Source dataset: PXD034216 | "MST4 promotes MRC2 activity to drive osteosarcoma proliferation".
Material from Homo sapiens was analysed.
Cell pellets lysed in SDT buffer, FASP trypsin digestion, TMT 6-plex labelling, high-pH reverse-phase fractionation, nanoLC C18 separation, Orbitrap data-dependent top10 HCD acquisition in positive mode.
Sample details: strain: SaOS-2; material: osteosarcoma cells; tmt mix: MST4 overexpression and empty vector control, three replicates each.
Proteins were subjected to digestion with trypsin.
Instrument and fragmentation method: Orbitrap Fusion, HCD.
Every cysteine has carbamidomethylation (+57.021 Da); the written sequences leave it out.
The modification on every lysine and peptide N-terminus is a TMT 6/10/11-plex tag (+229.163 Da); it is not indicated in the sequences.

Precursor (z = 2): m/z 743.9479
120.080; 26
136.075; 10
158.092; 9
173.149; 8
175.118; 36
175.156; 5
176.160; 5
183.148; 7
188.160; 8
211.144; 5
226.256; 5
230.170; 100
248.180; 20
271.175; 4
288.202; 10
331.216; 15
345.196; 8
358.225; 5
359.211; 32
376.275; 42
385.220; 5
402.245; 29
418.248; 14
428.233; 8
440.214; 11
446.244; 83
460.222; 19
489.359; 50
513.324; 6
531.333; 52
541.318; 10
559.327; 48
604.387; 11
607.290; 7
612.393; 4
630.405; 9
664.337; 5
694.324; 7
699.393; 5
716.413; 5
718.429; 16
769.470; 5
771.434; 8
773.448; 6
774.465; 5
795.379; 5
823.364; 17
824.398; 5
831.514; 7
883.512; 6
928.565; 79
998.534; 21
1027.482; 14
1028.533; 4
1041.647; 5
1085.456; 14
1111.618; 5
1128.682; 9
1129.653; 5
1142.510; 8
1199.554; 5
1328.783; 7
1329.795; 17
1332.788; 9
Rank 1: ESIPLNDLK
Estimated confidence: firm
Could also be: none
Theoretical neutral mass: 1485.8808 Da; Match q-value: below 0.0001; Taxon: Homo sapiens; Stretches of unproven order: none
Explained peaks:
183.15: int(IP-CO)
211.14: int(IP)
230.17: whole tag
331.22: a(1)+
359.21: b(1)+
376.28: y(1)+
418.25: a(2)+
428.23: b(2)-H2O+
440.21: int(PLND)
446.24: b(2)+
489.36: y(2)+
531.33: a(3)+
541.32: b(3)-H2O+
559.33: b(3)+
604.39: y(3)+
718.43: y(4)+
769.47: b(5)+
831.51: y(5)+
883.51: b(6)+
928.57: y(6)+
998.53: b(7)+
1041.65: y(7)+
1111.62: b(8)+
1128.68: y(8)+